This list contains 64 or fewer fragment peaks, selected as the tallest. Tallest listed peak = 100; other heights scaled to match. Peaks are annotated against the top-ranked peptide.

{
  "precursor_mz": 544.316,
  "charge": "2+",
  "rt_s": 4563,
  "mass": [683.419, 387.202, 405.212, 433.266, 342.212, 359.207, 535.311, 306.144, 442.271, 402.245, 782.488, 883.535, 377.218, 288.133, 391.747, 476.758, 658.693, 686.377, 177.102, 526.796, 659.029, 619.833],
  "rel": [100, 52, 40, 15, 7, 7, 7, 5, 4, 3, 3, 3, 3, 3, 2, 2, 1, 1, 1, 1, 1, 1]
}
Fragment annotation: {"y3 +NIR": 402.245, "y6 +PAI": 683.419, "y6++": 342.212, "y7 +V": 782.488, "y7++": 391.747, "y8 +T": 883.535, "y8++": 442.271, "b3 +GFT": 306.144, "b4 +V": 405.212, "y8-H2O++": 433.266, "b3-H2O": 288.133, "b4-H2O": 387.202, "a2": 177.102, "a4": 377.218, "precursor-H2O++": 535.311}
Assignment: GFTVPAINIR (0.90)
Mods: none; Elemental formula: C50H82N14O13; Calculated monoisotopic mass: 1086.6186 Da; Backbone bonds with an ion: 4 of 9; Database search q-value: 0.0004; Order not fixed by the main ion series: G1-F2, P5-I7, N8-R10

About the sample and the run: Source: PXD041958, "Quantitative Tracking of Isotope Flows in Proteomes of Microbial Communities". Chemoautotrophic acid mine drainage biofilms grown in laboratory bioreactors with (15NH4)2SO4 as nitrogen source; whole-cell protein extract digested and analysed by LC-MS/MS on an LTQ Orbitrap Velos with Orbitrap MS2. Recorded for this sample: organism: acid mine drainage microbial community; material: biofilm; time: time point 0; setting: laboratory bioreactor, 40 °C, aerobic. The digest was prepared with trypsin. Instrument: LTQ Orbitrap Velos (fragmentation by CID).